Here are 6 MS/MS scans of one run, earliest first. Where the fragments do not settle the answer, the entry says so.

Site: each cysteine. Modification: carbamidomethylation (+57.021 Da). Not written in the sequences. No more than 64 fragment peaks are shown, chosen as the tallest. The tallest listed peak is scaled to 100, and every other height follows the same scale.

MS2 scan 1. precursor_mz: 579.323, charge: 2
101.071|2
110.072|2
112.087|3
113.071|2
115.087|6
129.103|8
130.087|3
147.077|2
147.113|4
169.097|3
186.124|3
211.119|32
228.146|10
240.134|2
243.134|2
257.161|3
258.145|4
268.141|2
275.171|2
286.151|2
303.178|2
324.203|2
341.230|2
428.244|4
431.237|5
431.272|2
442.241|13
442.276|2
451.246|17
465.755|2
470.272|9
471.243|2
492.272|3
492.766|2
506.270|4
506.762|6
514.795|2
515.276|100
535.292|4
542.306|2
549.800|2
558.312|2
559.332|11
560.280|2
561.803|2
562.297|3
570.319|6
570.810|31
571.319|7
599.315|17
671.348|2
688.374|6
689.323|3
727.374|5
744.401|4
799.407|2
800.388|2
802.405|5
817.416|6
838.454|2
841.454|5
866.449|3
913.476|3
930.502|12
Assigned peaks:
ion	m/z
b2-NH3	211.119
prec-NH3++	570.810
b5	599.315
b7++	442.241
y7	930.502
y4	559.332
b2	228.146
b4	470.272
y1-H2O	129.103
a5	571.319
y6	817.416
y5	688.374
prec-H2O++	570.319
b6	727.374
b8++	506.270
y2-NH3	258.145
y1	147.113
y8-NH3++	535.292
y1-NH3	130.087
b7-NH3	866.449
imm(R-NH3)	112.087
y7-NH3	913.476
y2-H2O	257.161
y4-NH3	542.306
imm(Q)	101.071
y2	275.171
b3-NH3	324.203
y6-NH3	800.388
a4	442.276
b3	341.230
y7++	465.755
y6-H2O	799.407
y3	431.272
internal IE	243.134
y5-NH3	671.348
Best hit: ARIEEQRQK
Estimated probability: 0.99
Mods: none; Theoretical neutral mass: 1156.6313 Da; Explained intensity: 53%; Precursor neutral mass: 1156.631 Da; Residues the ladder does not order: A1-R2

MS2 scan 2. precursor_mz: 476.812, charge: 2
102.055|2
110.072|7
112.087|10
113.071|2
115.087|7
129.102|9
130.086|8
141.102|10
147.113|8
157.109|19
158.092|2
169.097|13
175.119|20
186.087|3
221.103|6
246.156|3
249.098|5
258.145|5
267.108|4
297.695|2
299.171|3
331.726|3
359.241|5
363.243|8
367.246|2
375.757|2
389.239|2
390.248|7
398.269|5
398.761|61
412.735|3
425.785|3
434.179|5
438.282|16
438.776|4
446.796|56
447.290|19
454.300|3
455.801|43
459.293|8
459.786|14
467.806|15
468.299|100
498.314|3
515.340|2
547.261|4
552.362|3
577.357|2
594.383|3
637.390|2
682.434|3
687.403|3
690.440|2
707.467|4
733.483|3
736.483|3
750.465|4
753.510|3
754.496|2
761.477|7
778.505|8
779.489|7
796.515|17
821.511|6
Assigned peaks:
ion	m/z
prec-NH3++	468.299
y1	175.119
y1-H2O	157.109
b4	438.282
prec-H2O++	467.806
b2	169.097
a2	141.102
imm(R-NH3)	112.087
b7	778.505
b7-NH3	761.477
y3	359.241
b6	707.467
y2	246.156
y4-NH3	498.314
b5	594.383
y4	515.340
y1-NH3	158.092
b6-NH3	690.440
b5-NH3	577.357
b5++	297.695
Best hit: PAIRRLAR
Estimated probability: 0.70
Precursor neutral mass: 951.609 Da

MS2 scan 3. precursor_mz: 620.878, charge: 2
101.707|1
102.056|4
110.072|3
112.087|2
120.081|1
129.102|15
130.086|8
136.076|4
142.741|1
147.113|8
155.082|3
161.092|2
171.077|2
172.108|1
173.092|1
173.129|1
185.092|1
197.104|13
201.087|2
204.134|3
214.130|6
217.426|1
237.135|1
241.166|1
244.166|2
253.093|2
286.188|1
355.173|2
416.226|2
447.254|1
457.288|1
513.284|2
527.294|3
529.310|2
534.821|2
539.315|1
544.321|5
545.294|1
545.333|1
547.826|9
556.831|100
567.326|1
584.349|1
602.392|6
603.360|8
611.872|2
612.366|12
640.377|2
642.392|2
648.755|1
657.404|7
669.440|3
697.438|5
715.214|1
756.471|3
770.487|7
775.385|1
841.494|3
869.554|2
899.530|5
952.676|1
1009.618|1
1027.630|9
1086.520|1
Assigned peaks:
ion	m/z
y1-H2O	129.102
b2-NH3	197.104
prec-NH3++	612.366
b11++	547.826
y10	1027.630
y1	147.113
y1-NH3	130.086
y7	770.487
y6	657.404
b2	214.130
y5	544.321
b7	697.438
a7	669.440
b9	841.494
y5-NH3	527.294
b4-NH3	355.173
prec-H2O++	611.872
imm(R-NH3)	112.087
y8	869.554
y6-NH3	640.377
b6-NH3	567.326
b11-NH3++	539.315
y4	457.288
b6	584.349
y10-H2O	1009.618
y2-NH3	286.188
Best hit: GRGTVLLSGPRK
Estimated probability: 0.99
Mods: none; Theoretical neutral mass: 1239.7412 Da; Explained intensity: 42%; Precursor neutral mass: 1239.741 Da; Residues the ladder does not order: G1-R2, G3-T4, P10-R11

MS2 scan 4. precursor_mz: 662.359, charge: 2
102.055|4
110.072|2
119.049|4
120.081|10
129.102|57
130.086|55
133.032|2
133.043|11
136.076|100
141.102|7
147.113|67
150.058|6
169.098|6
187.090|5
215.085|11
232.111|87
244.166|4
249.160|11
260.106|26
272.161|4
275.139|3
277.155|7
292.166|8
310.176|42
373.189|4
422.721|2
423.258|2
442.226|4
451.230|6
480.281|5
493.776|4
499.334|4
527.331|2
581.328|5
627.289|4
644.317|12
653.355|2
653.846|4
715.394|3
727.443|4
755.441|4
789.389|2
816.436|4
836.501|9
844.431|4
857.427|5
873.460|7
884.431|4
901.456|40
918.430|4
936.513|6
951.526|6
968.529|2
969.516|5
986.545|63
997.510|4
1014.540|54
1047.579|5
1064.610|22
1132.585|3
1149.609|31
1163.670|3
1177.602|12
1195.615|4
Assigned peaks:
ion	m/z
imm(Y)	136.076
a2	232.111
y1	147.113
a9	986.545
y1-H2O	129.102
y1-NH3	130.086
b9	1014.540
y2	310.176
b8	901.456
a10	1149.609
b2	260.106
y9	1064.610
b10	1177.602
b5	644.317
internal LY-CO	249.160
a1	133.043
y7	836.501
y2-H2O	292.166
internal LY	277.155
a8	873.460
y8	951.526
b8++	451.230
y4	480.281
y9-NH3	1047.579
y5	581.328
internal TGL	272.161
b9-NH3	997.510
b8-H2O++	442.226
prec-NH3++	653.846
b7	844.431
b5-NH3	627.289
a7	816.436
b8-NH3	884.431
b3	373.189
y10	1163.670
prec-H2O++	653.355
y3	423.258
b7++	422.721
Best hit: CVIDRVTGLYK
Estimated probability: 0.99
Mods: only the fixed ones; Theoretical neutral mass: 1322.7017 Da; Explained intensity: 87%; Precursor neutral mass: 1322.703 Da; Residues the ladder does not order: none

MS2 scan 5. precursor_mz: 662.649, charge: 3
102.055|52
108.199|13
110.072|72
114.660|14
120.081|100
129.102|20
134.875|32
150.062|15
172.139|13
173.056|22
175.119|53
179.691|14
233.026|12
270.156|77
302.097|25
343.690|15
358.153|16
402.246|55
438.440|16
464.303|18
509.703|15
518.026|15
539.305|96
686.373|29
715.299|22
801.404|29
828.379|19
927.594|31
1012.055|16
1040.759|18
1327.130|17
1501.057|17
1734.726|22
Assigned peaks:
ion	m/z
imm(F)	120.081
y4	539.305
y4++	270.156
imm(H)	110.072
y3	402.246
y1	175.119
imm(E)	102.055
y5	686.373
y6	801.404
b3	302.097
b6	715.299
b2	173.056
b7	828.379
b6++	358.153
y5++	343.690
Best hit: DGEEQRLIEDDFHNLR
Estimated probability: 0.99
Mods: none; Theoretical neutral mass: 1984.9239 Da; Explained intensity: 68%; Precursor neutral mass: 1984.925 Da; Residues the ladder does not order: D1-G2, E4-R6, I8-D10, N14-L15

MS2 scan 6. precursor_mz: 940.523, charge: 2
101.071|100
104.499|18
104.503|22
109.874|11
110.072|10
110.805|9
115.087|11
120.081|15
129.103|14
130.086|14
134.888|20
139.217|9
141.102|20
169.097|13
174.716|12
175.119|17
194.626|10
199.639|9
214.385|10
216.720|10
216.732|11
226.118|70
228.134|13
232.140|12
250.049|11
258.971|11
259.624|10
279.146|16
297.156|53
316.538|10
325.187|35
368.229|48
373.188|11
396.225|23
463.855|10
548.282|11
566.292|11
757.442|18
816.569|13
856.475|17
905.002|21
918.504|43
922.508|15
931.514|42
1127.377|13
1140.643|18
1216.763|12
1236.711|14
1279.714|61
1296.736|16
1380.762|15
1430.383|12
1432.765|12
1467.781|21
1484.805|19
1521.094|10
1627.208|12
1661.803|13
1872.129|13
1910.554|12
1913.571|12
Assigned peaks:
ion	m/z
imm(Q)	101.071
y12-NH3	1279.714
b3	297.156
a4	368.229
prec-H2O++	931.514
internal PQV	325.187
b4	396.225
y17++	905.002
y14-NH3	1467.781
a2	141.102
y14	1484.805
y7	757.442
y1	175.119
y16++	856.475
b3-H2O	279.146
y12	1296.736
y13-NH3	1380.762
b2	169.097
y2	232.140
b6-H2O	566.292
Best hit: APQVSTPTLVEAARNLGR
Estimated probability: 0.90
Mods: none; Theoretical neutral mass: 1879.0276 Da; Explained intensity: 49%; Precursor neutral mass: 1879.031 Da; Residues the ladder does not order: S5-T6, P7-E11, A12-L16

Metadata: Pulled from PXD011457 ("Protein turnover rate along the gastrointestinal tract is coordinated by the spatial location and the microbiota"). The sample under study is from Mus musculus. The sample: treatment: germ-free. Cleaved with trypsin. Tandem mass spectra were obtained by HCD.